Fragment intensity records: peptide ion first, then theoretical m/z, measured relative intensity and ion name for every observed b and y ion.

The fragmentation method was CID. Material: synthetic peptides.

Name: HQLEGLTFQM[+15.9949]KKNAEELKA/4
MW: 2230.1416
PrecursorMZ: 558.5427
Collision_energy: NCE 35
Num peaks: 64
166.121 4 y3++
190.108 1 b3++
218.150 64 y2
230.642 6 y4++
254.629 32 b4++
266.125 170 b2
283.140 27 b5++
295.163 8 y5++
301.503 9 y8+++
331.234 267 y3
339.682 17 b6++
344.201 55 y9+++
379.209 115 b3
387.703 37 y7++
390.206 298 b7++
393.213 28 y10+++
451.751 70 y8++
460.277 95 y4
463.740 166 b8++
486.590 77 b12+++
508.251 302 b4
515.798 124 y9++
524.605 170 b13+++
527.769 153 b9++
548.284 51 b14+++
565.273 494 b5
589.316 358 y10++
589.319 358 y5
591.298 166 b15+++
601.287 114 b10++
618.321 189 y16+++
634.312 235 b16+++
653.345 340 y11++
656.015 633 y17+++
660.356 445 y6
665.335 45 b11++
672.007 400 b17+++
678.357 869 b6
698.701 481 y18+++
714.705 459 b18+++
726.879 999 y12++
729.382 191 b12++
774.399 136 y7
777.403 964 y13++
779.405 390 b7
786.404 70 b13++
821.922 46 b14++
833.945 43 y14++
862.456 302 y15++
886.443 45 b15++
902.494 35 y8
926.473 115 b8
926.977 115 y16++
950.965 17 b16++
983.519 10 y17++
1007.507 74 b17++
1030.589 15 y9
1047.549 3 y18++
1054.532 37 b9
1071.554 37 b18++
1177.625 6 y10
1201.567 14 b10
1305.683 2 y11
1329.662 3 b11

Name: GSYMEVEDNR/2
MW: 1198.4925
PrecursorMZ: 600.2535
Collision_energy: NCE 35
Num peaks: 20
175.119 15 y1
289.162 199 y2
308.124 150 b3
381.175 7 y6++
404.189 310 y3
439.165 169 b4
446.695 86 y7++
528.227 622 y8++
533.231 943 y4
568.207 342 b5
571.743 59 y9++
632.300 900 y5
667.276 410 b6
761.342 999 y6
796.318 185 b7
892.383 635 y7
911.345 181 b8
1025.388 33 b9
1055.446 39 y8
1142.478 1 y9

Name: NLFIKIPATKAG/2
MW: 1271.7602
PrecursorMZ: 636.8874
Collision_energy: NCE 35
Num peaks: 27
228.134 164 b2
275.171 88 y3
329.200 11 y7++
365.237 9 b6++
375.203 999 b3
376.219 202 y4
393.248 28 y8++
447.256 37 y5
449.281 42 b8++
488.287 263 b4
499.805 22 b9++
523.324 779 y10++
544.309 915 y6
563.853 38 b10++
579.866 119 y11++
599.371 524 b11++
616.382 99 b5
657.393 336 y7
729.466 662 b6
785.488 698 y8
826.519 26 b7
897.556 155 b8
898.572 742 y9
998.603 334 b9
1045.641 475 y10
1126.698 29 b10
1158.724 2 y11

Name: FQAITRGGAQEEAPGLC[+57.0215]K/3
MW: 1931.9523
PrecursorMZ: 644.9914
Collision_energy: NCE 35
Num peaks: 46
276.134 134 b2
287.655 9 y5++
307.143 13 y2
323.173 2 y6++
347.171 57 b3
359.206 2 b6++
387.694 3 y7++
387.716 3 b7++
416.227 1 b8++
420.228 4 y3
451.746 5 b9++
452.216 4 y8++
460.255 26 b4
477.249 6 y4
515.775 14 b10++
516.245 32 y9++
551.763 5 y10++
561.303 5 b5
574.302 104 y5
580.274 38 y11++
580.296 38 b11++
608.785 10 y12++
645.339 1 y6
680.336 42 b13++
686.836 17 y13++
717.404 8 b6
728.863 12 b14++
737.359 138 y14++
757.373 5 b15++
774.381 38 y7
774.426 38 b7
793.901 187 y15++
813.915 10 b16++
829.420 999 y16++
831.447 9 b8
893.931 15 b17++
902.484 15 b9
903.424 44 y8
1030.543 7 b10
1031.483 10 y9
1102.520 1 y10
1159.541 1 y11
1159.585 1 b11
1216.563 2 y12
1288.628 1 b12
1359.665 4 b13

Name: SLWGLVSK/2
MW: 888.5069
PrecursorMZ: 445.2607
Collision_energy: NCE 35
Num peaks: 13
147.113 5 y1
201.123 280 b2
234.145 23 y2
333.213 21 y3
345.203 107 y6++
387.203 71 b3
401.745 5 y7++
503.319 155 y5
557.308 16 b5
656.377 18 b6
689.398 999 y6
743.409 11 b7
802.482 1 y7

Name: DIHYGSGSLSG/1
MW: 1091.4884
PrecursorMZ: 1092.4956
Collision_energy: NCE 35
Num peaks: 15
363.187 3 y4
366.177 244 b3
420.209 7 y5
507.241 2 y6
529.241 381 b4
564.262 50 y7
586.262 136 b5
673.294 231 b6
727.326 381 y8
730.315 181 b7
817.348 444 b8
864.385 876 y9
930.432 611 b9
977.469 522 y10
1017.464 999 b10

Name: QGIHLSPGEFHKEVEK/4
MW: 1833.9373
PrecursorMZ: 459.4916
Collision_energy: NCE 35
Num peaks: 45
147.113 8 y1
186.087 1 b2
188.116 1 y3++
211.459 2 y5+++
218.619 1 b4++
257.145 2 y6+++
275.161 5 b5++
276.155 6 y2
299.171 1 b3
306.168 3 y7+++
316.684 11 y5++
318.677 31 b6++
367.203 2 b7++
368.189 1 y9+++
375.224 10 y3
385.214 23 y6++
395.714 18 b8++
400.540 324 y10+++
401.868 9 b11+++
429.551 34 y11+++
436.230 16 b4
444.567 18 b12+++
458.748 1 y7++
467.245 14 y12+++
487.581 11 b13+++
504.266 16 y4
512.932 16 y13+++
520.604 9 b14+++
523.269 11 y8++
549.314 2 b5
550.626 18 y14+++
551.780 92 y9++
563.618 73 b15+++
569.634 48 y15+++
600.306 999 y10++
632.361 30 y5
636.346 9 b6
643.822 172 y11++
700.364 26 y12++
733.399 1 b7
769.420 4 y6
825.436 1 y14++
916.489 2 y7
919.463 1 b9
1045.531 1 y8

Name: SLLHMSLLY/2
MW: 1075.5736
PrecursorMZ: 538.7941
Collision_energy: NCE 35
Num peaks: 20
182.081 342 y1
201.123 15 b2
226.137 1 b4++
295.165 230 y2
314.207 10 b3
335.173 2 b6++
391.715 17 b7++
408.249 30 y3
448.257 215 b8++
451.266 25 b4
495.278 18 y8++
495.281 18 y4
582.307 26 b5
626.322 15 y5
669.339 50 b6
763.381 14 y6
782.423 349 b7
876.465 54 y7
895.507 999 b8
989.549 1 y8

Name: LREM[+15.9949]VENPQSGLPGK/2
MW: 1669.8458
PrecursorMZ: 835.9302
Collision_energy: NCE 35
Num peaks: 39
270.192 13 b2
301.187 477 y3
392.222 3 y8++
399.235 22 b3
414.271 26 y4
444.716 21 b7++
449.243 6 y9++
471.293 51 y5
493.242 7 b8++
513.764 8 y10++
546.270 25 b4
557.271 12 b9++
558.325 78 y6
563.299 23 y11++
600.788 20 b10++
629.298 66 b11++
645.339 60 b5
685.840 60 b12++
686.383 60 y7
701.338 14 y13++
734.367 19 b13++
762.877 32 b14++
774.381 170 b6
779.388 147 y14++
783.436 253 y8
888.424 207 b7
897.479 129 y9
985.477 8 b8
1026.521 38 y10
1113.536 75 b9
1125.590 22 y11
1200.568 60 b10
1257.589 74 b11
1272.625 18 y12
1370.673 999 b12
1401.668 9 y13
1467.726 20 b13
1524.748 29 b14
1557.769 1 y14

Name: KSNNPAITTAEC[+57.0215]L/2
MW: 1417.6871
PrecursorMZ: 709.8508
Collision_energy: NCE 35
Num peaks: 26
216.134 1 b2
292.133 200 y2
330.177 11 b3
421.175 91 y3
444.220 74 b4
464.248 1 b9++
492.212 80 y4
499.767 11 b10++
541.273 9 b5
564.288 78 b11++
593.260 199 y5
612.310 139 b6
644.304 626 b12++
694.308 961 y6
725.394 999 b7
807.392 123 y7
826.442 260 b8
878.429 12 y8
927.489 171 b9
975.482 224 y9
998.527 239 b10
1089.525 15 y10
1127.569 446 b11
1203.567 7 y11
1287.600 1 b12
1290.599 7 y12